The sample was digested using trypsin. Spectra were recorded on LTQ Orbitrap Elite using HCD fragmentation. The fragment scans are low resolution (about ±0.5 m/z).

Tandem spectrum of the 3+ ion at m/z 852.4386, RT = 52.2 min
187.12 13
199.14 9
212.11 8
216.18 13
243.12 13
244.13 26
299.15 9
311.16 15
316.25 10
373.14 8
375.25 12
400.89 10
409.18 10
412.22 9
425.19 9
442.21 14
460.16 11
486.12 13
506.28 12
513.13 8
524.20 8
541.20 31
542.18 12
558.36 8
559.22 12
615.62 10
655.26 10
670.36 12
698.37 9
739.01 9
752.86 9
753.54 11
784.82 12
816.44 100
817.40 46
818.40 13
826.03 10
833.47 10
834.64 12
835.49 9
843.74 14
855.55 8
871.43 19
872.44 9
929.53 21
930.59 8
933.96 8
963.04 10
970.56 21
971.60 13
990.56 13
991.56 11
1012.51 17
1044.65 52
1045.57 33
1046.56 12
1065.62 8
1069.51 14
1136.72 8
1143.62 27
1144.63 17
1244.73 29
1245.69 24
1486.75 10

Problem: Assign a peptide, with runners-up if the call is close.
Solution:
#1 NEESVIQAVVGNATVDIPNVMVEK | 99%

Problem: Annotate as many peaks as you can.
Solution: y7 at 816.44, y9 at 1044.65, y7 iso1 at 817.40, y9 iso1 at 1045.57, b5-H2O at 541.20, y11 at 1244.73, y10 at 1143.62, b2 at 244.13, y11 iso1 at 1245.69, y8 at 929.53, b9 at 970.56, b8 at 871.43, y10 iso1 at 1144.63, b4-H2O at 442.21, b10 at 1069.51, a2 at 216.18, b9 iso1 at 971.60, y4 at 506.28, y3 at 375.25, b5 at 559.22, b4 at 460.16, y14 at 1486.75, b8 iso1 at 872.44, b3 at 373.14, y8 iso1 at 930.59

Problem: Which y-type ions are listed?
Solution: y3, y4, y7, y8, y9, y10, y11 and y14.

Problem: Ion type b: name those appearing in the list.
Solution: b2, b3, b4, b5, b8, b9 and b10.

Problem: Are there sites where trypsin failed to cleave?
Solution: None were missed.